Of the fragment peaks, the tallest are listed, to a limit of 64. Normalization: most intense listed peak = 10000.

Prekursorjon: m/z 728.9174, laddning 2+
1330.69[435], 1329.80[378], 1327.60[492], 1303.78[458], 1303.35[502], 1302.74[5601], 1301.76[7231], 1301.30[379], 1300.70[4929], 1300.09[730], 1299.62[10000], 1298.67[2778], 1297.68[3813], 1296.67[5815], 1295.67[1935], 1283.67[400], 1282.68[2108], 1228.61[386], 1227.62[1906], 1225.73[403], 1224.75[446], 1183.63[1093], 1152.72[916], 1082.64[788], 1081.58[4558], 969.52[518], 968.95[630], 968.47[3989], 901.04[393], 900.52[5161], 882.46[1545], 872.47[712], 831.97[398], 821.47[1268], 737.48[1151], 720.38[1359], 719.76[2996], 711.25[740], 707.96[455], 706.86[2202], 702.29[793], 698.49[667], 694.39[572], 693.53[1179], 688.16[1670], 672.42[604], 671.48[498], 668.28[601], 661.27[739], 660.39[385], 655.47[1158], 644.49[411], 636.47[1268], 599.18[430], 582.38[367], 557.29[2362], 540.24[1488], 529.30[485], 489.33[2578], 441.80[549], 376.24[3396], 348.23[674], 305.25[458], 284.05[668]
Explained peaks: y(4) 557.29, y(5) +Y 720.38, y(6) +T 821.47, y(7) +F 968.47, y(8) +I 1081.58, b(1) +(tmtpro)-A 376.24, b(2) +I 489.33, b(3) +F 636.47, b(4) +T 737.48, b(5) +Y 900.52, b(7) +PW 1183.63, b(8) +V 1282.68, y(4)-NH3 540.24, b(5)-H2O 882.46, a(1) 348.23, a(5) 872.47, prec-H2O++ 719.76, y(8) isotope 1082.64, b(8) isotope 1283.67
Likeliest peptide: (tmtpro)-AIFTYPWVR
Probability correct: 99%
Formula: C66[13C]7H106N14[15N]2O15
Matched intensity: 37%
Backbone bonds with an ion: 7 of 8
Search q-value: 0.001
Species: Streptomyces formicae

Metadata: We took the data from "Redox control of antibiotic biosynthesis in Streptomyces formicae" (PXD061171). Species sampled: Streptomyces formicae. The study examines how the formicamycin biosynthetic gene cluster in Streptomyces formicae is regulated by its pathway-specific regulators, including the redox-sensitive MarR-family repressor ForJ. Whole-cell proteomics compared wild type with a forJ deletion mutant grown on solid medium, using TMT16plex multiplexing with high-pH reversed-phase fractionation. Experimental condition: material: whole-cell biomass; medium: SFM agar; time: 5 days growth. Proteins were subjected to digestion with trypsin. Fragmentation by CID; spectra measured on Orbitrap Eclipse. The fragment scans are low resolution (about ±0.5 m/z).